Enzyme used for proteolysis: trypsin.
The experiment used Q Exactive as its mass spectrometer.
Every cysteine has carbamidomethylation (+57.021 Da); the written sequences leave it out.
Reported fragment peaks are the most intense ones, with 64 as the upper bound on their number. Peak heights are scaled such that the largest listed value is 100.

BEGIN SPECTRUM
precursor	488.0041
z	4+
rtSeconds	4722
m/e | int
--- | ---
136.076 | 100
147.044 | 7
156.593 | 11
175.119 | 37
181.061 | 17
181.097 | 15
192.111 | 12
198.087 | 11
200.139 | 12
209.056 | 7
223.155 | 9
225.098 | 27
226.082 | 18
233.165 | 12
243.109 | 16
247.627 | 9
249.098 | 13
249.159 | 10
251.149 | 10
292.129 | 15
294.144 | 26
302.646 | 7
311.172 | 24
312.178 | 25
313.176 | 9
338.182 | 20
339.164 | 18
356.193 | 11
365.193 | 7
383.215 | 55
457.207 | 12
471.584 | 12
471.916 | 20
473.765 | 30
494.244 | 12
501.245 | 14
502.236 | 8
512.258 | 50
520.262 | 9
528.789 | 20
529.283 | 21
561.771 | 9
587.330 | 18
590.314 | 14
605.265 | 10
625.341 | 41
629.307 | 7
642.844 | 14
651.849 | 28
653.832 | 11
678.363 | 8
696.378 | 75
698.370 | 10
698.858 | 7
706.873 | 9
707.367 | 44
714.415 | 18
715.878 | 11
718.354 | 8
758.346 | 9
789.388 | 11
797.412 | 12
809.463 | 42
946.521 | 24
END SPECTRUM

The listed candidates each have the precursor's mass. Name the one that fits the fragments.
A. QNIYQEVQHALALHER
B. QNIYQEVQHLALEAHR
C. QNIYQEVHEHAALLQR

Candidate B. Per candidate, the matched b and y ions number 12 for A, 18 for B and 8 for C.

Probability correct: 99%
Annotated peaks: 175.12: y1, 312.18: y2, 156.59: y2++, 383.22: y3, 192.11: y3++, 512.26: y4, 625.34: y5, 313.18: y5++, 696.38: y6, 809.46: y7, 946.52: y8, 473.77: y8++, 587.33: y10++, 651.85: y11++, 715.88: y12++, 797.41: y13++, 243.11: b2, 356.19: b3, 494.24: y4-H2O, 247.63: y4-H2O++, 678.36: y6-H2O, 528.79: y9-H2O++, 529.28: y9-NH3++, 642.84: y11-H2O++, 706.87: y12-H2O++, 707.37: y12-NH3++, 225.10: b2-H2O, 226.08: b2-NH3, 338.18: b3-H2O, 339.16: b3-NH3, 501.25: b4-H2O, 629.31: b5-H2O, 758.35: b6-H2O, 561.77: b9-H2O++, 653.83: b11-H2O++, 223.16: int HL-CO, 251.15: int HL, 292.13: int YQ, 365.19: int VQH, 136.08: immonium Y